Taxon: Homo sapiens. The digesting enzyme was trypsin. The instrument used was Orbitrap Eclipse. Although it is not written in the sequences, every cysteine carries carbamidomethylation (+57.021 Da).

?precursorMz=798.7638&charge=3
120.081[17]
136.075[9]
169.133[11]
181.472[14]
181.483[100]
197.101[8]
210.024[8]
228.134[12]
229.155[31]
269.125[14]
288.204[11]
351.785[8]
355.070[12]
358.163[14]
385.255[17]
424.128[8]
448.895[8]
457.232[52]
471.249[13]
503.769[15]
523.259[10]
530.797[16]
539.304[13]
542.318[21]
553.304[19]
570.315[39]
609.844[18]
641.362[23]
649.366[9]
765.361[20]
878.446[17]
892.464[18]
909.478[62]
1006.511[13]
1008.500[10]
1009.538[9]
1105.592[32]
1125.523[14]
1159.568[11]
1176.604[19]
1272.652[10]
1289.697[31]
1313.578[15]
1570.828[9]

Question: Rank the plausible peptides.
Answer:
- LGGLTQAPGNPVLAVQINQDKNF, 0.99

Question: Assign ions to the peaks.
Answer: 120.081 -> F immonium | 228.134 -> b3 | 269.125 -> internal PGN | 523.259 -> y4 | 553.304 -> b6-NH3 | 570.315 -> b6 | 641.362 -> b7 | 765.361 -> y6 | 878.446 -> y7 | 892.464 -> b10-NH3 | 909.478 -> b10 | 1006.511 -> y8 | 1105.592 -> b12 | 1159.568 -> y10-NH3 | 1176.604 -> y10 | 1272.652 -> y11-NH3 | 1289.697 -> b14

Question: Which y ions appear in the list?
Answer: y4, y6, y7, y8 and y10.

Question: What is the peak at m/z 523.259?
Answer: The peak at m/z 523.259 is the ion y4, which here means the last 4 residues (DKNF), charge 1+.

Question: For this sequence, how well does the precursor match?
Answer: The error is -0.3 ppm relative to the theoretical m/z of 798.7640.